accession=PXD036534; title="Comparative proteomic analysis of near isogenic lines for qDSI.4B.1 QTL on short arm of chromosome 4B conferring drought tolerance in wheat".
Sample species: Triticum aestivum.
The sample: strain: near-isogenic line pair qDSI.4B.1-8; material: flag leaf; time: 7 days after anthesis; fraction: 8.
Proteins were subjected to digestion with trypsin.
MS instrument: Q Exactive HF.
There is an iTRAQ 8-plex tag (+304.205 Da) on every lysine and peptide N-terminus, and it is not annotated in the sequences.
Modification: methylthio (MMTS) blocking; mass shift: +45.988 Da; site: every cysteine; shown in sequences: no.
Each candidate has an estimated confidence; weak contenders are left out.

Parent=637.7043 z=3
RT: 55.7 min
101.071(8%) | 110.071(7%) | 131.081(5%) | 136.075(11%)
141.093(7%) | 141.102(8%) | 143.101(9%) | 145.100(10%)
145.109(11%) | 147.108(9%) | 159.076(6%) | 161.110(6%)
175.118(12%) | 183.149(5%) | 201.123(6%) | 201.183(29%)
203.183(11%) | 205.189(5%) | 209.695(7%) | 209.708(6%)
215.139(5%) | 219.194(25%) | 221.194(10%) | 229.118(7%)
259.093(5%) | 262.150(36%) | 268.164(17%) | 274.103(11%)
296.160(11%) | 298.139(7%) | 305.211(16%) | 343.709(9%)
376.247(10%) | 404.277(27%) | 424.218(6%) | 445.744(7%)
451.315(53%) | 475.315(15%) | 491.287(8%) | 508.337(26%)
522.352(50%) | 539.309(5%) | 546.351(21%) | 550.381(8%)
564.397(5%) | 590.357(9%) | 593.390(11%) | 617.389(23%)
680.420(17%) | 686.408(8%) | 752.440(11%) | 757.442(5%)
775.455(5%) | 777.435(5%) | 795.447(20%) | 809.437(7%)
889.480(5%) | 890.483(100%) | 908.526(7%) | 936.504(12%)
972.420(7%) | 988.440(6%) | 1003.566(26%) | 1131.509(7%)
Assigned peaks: y1 451.315, y2 522.352, y3 593.390, y4 680.420, y5 795.447, y6 908.526, b1 404.277, b2 475.315, b3 546.351, b4 617.389, b6 775.455, b7 890.483, b8 1003.566, y5-H2O 777.435, b5-H2O 686.408, b6-H2O 757.442, int AS-CO 131.081, int AS 159.076, int DI-CO 201.123, int DI 229.118, int SAD 274.103, whole tag 305.211
Match: VAAASADILDSAAK - confident
Molecular formula: C69[13C]14H143N21[15N]2O27
Theoretical neutral mass: 1910.0934 Da
Matched intensity: 51%
Bond coverage: 12 of 13
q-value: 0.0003